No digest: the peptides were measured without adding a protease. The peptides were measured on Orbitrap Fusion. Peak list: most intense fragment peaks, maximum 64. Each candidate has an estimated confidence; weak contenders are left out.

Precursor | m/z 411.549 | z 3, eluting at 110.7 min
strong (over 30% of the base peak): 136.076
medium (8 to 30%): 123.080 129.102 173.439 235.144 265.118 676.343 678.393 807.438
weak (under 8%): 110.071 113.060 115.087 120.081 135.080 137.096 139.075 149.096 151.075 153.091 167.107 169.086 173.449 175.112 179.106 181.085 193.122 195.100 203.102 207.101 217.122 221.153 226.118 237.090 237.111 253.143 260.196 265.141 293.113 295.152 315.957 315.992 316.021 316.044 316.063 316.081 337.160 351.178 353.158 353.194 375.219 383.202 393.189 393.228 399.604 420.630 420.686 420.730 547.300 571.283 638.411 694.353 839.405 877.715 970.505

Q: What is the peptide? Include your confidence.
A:
  YVYEFRDKL (confidence 95%)

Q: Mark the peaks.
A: 260.20 y2+, 375.22 y3+, 678.39 y5+, 807.44 y6+, 970.51 y7+, 235.14 a2+, 265.12 internal-YE-CO, 293.11 internal-YE, 547.30 internal-FRDK, 120.08 immonium F, 136.08 immonium Y

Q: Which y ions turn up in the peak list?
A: y2, y3, y5, y6 and y7.

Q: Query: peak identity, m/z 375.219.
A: The peak at m/z 375.219 comes from y3+, that is, the last 3 residues (DKL), charge 1+.